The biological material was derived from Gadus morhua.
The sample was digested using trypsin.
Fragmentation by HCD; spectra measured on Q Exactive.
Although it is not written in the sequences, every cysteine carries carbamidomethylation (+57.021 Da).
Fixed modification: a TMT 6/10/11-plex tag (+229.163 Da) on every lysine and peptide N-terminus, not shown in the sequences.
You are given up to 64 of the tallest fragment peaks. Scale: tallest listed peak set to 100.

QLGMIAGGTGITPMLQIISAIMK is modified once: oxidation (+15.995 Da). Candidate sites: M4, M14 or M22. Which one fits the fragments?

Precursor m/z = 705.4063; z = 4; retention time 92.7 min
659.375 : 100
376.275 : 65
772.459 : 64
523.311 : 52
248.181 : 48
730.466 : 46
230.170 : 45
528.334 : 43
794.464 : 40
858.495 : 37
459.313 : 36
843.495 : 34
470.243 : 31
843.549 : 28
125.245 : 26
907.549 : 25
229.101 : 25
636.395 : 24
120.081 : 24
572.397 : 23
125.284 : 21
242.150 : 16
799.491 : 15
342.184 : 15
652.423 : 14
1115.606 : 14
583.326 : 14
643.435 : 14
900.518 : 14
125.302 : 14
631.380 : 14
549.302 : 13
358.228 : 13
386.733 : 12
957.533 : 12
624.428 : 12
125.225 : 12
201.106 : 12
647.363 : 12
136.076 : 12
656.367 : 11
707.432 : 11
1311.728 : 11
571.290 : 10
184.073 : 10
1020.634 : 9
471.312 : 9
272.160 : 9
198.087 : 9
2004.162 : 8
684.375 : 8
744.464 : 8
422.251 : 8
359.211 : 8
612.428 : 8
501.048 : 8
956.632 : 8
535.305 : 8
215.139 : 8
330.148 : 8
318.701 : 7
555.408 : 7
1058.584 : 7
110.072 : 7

Localization to M22 is in line with y2 at 523.311, y5 at 794.464 and y6 at 907.549; localization to M14 is not. Ion evidence (y2 at 523.311, b4 at 659.375 and b5 at 772.459) fits M22, not M4. Answer: M22 (QLGMIAGGTGITPMLQIISAIM(+15.99)K).

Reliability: 99%
Interpreted peaks: 201.106: internal-PM-CO; 215.139: internal-IT; 229.101: internal-PM; 230.170: intact tag; 242.150: internal-LQ; 272.160: internal-TGI; 318.701: y3 2+; 330.148: internal-TPM; 342.184: internal-PML; 358.228: b1; 376.275: y1; 459.313: y2-CH4SO; 470.243: internal-PMLQ; 471.312: b2; 523.311: y2; 528.334: b3; 572.397: y3-CH4SO; 583.326: internal-PMLQI; 631.380: a4; 636.395: y3; 643.435: y4-CH4SO; 659.375: b4; 707.432: y4; 730.466: y5-CH4SO; 744.464: a5; 772.459: b5; 794.464: y5; 843.495: b6; 843.549: y6-CH4SO; 900.518: b7; 907.549: y6; 956.632: y7-CH4SO; 957.533: b8; 1020.634: y7; 1058.584: b9; 1115.606: b10; 1311.728: b12-H2O